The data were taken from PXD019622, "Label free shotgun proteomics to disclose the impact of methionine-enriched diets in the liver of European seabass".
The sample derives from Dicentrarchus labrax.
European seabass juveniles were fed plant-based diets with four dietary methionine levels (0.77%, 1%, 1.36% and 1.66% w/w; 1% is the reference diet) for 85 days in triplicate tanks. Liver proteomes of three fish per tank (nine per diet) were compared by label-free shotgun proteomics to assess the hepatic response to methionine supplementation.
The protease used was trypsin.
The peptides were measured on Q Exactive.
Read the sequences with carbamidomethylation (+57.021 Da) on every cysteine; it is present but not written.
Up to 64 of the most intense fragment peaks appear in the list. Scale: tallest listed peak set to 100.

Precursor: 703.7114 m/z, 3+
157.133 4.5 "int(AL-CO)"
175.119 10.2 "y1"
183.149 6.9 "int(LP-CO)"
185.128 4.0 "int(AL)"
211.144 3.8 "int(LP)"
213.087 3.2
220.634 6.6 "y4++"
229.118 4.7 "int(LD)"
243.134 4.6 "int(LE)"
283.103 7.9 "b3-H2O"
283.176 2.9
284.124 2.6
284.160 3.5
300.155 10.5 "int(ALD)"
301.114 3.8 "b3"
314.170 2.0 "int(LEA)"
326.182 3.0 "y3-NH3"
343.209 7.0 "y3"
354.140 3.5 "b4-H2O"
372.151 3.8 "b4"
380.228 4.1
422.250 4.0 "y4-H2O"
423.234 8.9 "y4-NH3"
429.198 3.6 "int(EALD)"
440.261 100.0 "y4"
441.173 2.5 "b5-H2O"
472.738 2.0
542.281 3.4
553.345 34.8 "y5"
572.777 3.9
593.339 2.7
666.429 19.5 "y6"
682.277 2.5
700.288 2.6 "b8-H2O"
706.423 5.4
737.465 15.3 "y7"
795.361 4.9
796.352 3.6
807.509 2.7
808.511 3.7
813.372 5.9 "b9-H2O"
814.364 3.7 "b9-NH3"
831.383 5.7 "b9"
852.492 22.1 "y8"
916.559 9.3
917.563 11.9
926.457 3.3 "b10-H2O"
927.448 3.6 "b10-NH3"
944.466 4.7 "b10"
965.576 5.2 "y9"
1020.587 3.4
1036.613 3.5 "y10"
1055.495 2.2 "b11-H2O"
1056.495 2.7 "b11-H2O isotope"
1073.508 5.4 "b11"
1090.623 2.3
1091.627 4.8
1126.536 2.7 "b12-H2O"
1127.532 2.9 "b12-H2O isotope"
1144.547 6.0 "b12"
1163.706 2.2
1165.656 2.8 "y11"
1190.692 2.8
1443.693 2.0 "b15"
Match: EGNASGTTLLEALDAILPPAR
Confidence: high, 99%
Calculated monoisotopic mass: 2108.1113 Da; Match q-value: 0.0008; Measured neutral mass: 2108.112 Da